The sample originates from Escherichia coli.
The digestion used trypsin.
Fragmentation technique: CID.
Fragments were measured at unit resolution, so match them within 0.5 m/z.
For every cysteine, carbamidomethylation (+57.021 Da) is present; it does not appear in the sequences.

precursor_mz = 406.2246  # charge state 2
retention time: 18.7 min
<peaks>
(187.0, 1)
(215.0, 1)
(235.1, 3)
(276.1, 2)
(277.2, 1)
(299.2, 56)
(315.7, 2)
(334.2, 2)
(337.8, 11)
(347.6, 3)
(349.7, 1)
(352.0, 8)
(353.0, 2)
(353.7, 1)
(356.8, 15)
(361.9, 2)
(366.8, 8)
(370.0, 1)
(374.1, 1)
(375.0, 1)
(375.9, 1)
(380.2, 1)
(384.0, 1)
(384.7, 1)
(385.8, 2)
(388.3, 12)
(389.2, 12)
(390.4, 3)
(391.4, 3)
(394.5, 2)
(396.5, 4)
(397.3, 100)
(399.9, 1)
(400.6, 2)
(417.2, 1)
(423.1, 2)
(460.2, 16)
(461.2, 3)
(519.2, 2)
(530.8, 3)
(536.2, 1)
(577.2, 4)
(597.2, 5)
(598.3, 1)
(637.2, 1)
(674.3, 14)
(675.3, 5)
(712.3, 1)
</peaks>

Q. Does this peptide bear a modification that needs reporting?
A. Nope.

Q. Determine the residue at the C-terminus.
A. R (arginine).

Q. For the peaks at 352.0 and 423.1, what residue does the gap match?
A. The gap amounts to 71.1; the matching residue is alanine (A) at residue mass 71.0.

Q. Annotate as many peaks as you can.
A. {"y_2 +TR": 276.1, "y_4 +AL": 460.2, "y_5 +H": 597.2, "y_5++": 299.2, "y_6++ +D": 356.8, "b_3 +VDH": 352.0, "b_4 +A": 423.1, "y_6-H2O++": 347.6, "prec-H2O++": 397.3, "b_3 iso1": 353.0, "y_4 iso1": 461.2, "y_5 iso1": 598.3}

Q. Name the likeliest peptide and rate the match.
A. VDHALTR
Chance of being right: 99%

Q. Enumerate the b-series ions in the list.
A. b3 and b4.

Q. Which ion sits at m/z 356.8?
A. The m/z 356.8 peak is y_6++, meaning the last 6 residues (DHALTR), charge 2+.

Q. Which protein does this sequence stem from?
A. Type I restriction enzyme EcoKI endonuclease subunit (hsdR, P08956), residues 1093 to 1099.

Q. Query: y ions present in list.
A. y2, y4, y5 and y6.